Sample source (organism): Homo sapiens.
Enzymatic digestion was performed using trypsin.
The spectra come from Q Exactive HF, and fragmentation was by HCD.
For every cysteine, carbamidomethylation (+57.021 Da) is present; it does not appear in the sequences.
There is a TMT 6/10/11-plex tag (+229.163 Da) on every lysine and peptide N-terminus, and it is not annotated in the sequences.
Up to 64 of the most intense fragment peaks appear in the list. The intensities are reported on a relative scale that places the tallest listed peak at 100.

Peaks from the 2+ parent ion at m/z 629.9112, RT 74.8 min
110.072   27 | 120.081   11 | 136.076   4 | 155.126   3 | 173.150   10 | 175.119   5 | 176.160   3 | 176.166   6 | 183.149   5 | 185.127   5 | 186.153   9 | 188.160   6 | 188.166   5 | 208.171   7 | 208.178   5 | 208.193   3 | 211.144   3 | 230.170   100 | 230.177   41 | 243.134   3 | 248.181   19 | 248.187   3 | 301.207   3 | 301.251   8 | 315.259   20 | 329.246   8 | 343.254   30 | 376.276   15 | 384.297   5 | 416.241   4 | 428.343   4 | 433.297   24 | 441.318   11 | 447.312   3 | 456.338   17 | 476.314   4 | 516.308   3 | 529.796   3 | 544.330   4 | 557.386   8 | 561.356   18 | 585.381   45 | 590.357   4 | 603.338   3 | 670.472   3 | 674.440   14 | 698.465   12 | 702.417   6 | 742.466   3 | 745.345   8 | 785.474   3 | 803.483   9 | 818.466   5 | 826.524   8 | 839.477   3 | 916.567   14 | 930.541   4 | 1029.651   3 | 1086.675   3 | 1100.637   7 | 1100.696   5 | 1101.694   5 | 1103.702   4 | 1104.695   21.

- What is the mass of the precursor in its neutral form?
  Computed: 1257.808 Da. Method: (m/z − 1.00728) × 2.

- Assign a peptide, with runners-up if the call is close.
  LLEIQGK, probability 0.99

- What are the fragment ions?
  tag ion 230.170 | b3 585.381 | b1 343.254 | y2 433.297 | a1 315.259 | y3 561.356 | b2 456.338 | y1 376.276 | y6 916.567 | y4 674.440 | b4 698.465 | y5 803.483 | b5 826.524 | a3 557.386 | a2 428.343 | y3-NH3 544.330 | a4 670.472 | y5-H2O 785.474

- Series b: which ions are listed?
  b1, b2, b3, b4 and b5.

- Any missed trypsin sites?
  Missed sites: 0.

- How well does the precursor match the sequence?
  theoretical_mz=629.9104; error=+1.3 ppm.

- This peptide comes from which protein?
  General transcription factor 3C polypeptide 4 (GTF3C4, Q9UKN8), residues 669 to 675.